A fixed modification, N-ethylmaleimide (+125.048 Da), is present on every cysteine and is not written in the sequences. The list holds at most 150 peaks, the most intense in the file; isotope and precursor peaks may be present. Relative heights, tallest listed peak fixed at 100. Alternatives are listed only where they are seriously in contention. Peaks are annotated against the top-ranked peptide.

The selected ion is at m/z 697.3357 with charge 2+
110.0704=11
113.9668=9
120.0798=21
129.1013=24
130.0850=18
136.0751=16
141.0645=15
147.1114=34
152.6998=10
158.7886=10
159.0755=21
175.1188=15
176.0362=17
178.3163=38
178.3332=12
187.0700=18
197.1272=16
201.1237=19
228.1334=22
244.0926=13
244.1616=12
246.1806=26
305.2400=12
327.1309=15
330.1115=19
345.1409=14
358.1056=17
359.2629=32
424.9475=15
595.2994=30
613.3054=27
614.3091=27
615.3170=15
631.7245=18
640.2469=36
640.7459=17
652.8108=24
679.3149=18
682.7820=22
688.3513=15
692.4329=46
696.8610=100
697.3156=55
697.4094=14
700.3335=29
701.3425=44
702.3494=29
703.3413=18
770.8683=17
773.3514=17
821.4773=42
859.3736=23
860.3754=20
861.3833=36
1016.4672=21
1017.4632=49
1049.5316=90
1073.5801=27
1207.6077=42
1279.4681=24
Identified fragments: 147.1114 [y1 +K]; 246.1806 [y2 +V]; 359.2629 [y3 +I]; 692.4329 [y6 +GYI]; 821.4773 [y7 +E]; 1049.5316 [y8 +C]; 1207.6077 [y10 +GT]; 187.0700 [b2 +AD]; 244.0926 [b3 +G]; 345.1409 [b4 +T]; 129.1013 [y1-H2O]; 130.0850 [y1-NH3]; 595.2994 [y10-H2O++]; 652.8108 [y11-H2O++]; 327.1309 [b4-H2O]; 159.0755 [a2]; 136.0751 [imm. Y]
Potential peptides:
1. ADGTCEGYIIVK: 0.99
Mods: only the fixed ones
Precursor mass error: -1.9 ppm
Intensity explained: 33%
Bonds covered: 8 of 11
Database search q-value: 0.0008
Measured neutral mass: 1392.657 Da
Residues whose order the peaks leave open: A1-D2, G7-I9

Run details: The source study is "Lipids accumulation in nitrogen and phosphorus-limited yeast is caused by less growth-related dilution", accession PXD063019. Species in the dataset: Yarrowia lipolytica and Rhodotorula toruloides. Experimental condition: strain: IFO0880; material: cells; method: label-free data-dependent acquisition, Orbitrap Fusion Lumos. Digestion protease: trypsin. Fragment ions were generated by HCD.